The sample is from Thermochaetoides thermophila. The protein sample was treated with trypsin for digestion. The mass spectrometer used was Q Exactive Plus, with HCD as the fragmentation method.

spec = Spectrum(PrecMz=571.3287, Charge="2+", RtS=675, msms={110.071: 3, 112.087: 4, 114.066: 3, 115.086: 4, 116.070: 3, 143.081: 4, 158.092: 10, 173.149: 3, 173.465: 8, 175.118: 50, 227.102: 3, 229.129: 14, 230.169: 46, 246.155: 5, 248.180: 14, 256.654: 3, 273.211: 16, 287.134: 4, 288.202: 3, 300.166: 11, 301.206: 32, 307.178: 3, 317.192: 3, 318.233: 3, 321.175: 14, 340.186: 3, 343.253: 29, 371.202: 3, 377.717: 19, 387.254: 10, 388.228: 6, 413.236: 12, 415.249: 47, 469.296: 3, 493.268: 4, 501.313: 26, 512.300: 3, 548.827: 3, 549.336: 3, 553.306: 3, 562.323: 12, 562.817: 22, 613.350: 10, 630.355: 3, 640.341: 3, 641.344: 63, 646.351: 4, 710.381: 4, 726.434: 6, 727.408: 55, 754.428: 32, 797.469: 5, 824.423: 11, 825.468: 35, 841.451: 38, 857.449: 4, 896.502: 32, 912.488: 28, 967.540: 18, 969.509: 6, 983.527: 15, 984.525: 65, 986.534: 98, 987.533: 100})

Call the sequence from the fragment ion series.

Precursor m/z 571.3287, charge 2+, neutral mass 1140.643 Da.

y ladder as read from the C-terminus, with water plus a proton (19.018) as the base:
y1 175.118: +156.100 = R
y2 246.155: +71.037 = A
y3 317.192: +71.037 = A
y4 388.228: +71.036 = A
y5 501.313: +113.085 = L/I
y6 630.355: +129.042 = E
y7 727.408: +97.053 = P
y8 841.451: +114.043 = N
From the last y ion up to MH+: 300.20 = A with the terminal +229.16

Stepping through the b ions from the N-terminus, beginning from a proton (1.007):
b1 301.206: +300.199 = A with the terminal +229.16
b2 415.249: +114.043 = N
b3 512.300: +97.051 = P
b4 641.344: +129.044 = E
b5 754.428: +113.084 = L/I
b6 825.468: +71.040 = A
b7 896.502: +71.034 = A
b8 967.540: +71.038 = A
Difference between MH+ less water and the last b ion: 156.10 = R

The matching sequence is (tmt)-ANPELAAAR, which has a calculated mass of 1140.645 Da. The mass differences alone cannot distinguish L from I.

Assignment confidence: very strong
Explained peaks:
112.087 Imm-R-NH3
115.086 AA-CO internal
143.081 AA internal
158.092 y(1)-NH3
175.118 y(1)
227.102 PE internal
229.129 y(2)-NH3
230.169 whole tag
246.155 y(2)
273.211 a(1)
300.166 y(3)-NH3
301.206 b(1)
317.192 y(3)
340.186 PEL internal
371.202 y(4)-NH3
387.254 a(2)
388.228 y(4)
415.249 b(2)
501.313 y(5)
512.300 b(3)
562.323 p-H2O²⁺
562.817 p-NH3²⁺
613.350 a(4)
630.355 y(6)
641.344 b(4)
710.381 y(7)-NH3
726.434 a(5)
727.408 y(7)
754.428 b(5)
797.469 a(6)
824.423 y(8)-NH3
825.468 b(6)
841.451 y(8)
896.502 b(7)
967.540 b(8)